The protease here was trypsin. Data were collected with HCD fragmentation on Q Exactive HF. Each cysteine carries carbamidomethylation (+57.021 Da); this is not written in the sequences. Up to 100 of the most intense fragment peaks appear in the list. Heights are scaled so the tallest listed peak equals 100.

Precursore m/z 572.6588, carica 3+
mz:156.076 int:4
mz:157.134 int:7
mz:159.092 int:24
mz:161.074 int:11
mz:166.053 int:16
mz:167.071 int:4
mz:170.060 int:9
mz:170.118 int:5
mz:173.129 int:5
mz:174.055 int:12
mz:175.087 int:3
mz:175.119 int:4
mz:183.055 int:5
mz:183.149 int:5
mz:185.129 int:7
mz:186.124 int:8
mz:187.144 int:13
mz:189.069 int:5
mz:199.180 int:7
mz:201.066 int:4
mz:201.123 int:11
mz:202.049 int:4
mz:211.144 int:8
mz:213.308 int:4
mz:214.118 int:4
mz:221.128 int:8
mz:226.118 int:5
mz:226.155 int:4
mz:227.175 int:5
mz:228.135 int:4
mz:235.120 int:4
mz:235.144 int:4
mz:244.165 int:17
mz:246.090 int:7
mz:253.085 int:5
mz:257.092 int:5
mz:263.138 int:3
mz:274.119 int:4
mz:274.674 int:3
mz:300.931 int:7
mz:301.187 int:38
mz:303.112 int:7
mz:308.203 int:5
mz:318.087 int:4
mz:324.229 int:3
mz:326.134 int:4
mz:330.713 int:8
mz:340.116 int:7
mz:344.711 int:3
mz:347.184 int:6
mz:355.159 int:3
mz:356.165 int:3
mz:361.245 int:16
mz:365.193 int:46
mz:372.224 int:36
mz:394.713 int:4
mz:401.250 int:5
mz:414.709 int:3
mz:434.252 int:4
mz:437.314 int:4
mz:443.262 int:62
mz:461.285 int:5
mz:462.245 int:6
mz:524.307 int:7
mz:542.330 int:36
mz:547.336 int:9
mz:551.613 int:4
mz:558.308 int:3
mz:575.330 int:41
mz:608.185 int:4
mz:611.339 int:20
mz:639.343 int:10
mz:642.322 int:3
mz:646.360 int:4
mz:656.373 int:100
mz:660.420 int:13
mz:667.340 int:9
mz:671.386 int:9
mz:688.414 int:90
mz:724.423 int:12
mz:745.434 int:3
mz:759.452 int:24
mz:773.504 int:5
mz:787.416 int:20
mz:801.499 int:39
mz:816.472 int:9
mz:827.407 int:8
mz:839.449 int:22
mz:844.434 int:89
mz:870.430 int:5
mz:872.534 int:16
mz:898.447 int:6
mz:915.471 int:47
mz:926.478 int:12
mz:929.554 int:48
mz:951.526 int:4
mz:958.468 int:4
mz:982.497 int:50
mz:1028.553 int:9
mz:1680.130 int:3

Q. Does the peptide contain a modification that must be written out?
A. Negative.

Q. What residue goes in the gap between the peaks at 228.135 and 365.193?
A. It works out to 137.058, which fits histidine (H) (residue mass 137.059).

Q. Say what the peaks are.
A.
244.165 → y2 +PK
301.187 → y3 +G
372.224 → y4 +A
443.262 → y5 +A
542.330 → y6 +V
656.373 → y7 +N
787.416 → y8 +M
844.434 → y9 +G
915.471 → y10 +A
1028.553 → y11 +L
228.135 → b2 +IN
365.193 → b3 +H
462.245 → b4 +P
575.330 → b5 +I
688.414 → b6 +I
344.711 → b6 2+
801.499 → b7 +L
401.250 → b7 2+
872.534 → b8 +A
929.554 → b9 +G
226.155 → y2-H2O
639.343 → y7-NH3
827.407 → y9-NH3
898.447 → y10-NH3
347.184 → b3-H2O
558.308 → b5-NH3
671.386 → b6-NH3
434.252 → a4
547.336 → a5
660.420 → a6
773.504 → a7
157.134 → internal LA-CO
161.074 → internal GM-CO
183.149 → internal PI-CO
185.129 → internal LA
186.124 → internal NV-CO
189.069 → internal GM
199.180 → internal II-CO
211.144 → internal PI
214.118 → internal NV
226.118 → internal AGP
227.175 → internal II
235.120 → internal HP
246.090 → internal MN
303.112 → internal GMN
324.229 → internal PII
437.314 → internal PIIL
461.285 → internal HPII

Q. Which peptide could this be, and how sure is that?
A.
#1 INHPIILAGMNVAAGPK (confidence 99%)

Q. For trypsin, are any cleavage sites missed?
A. Count: 0.

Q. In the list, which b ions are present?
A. b2, b3, b4, b5, b6, b7, b8 and b9.

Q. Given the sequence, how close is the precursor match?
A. Error in ppm: -0.4 (calculated m/z 572.6590).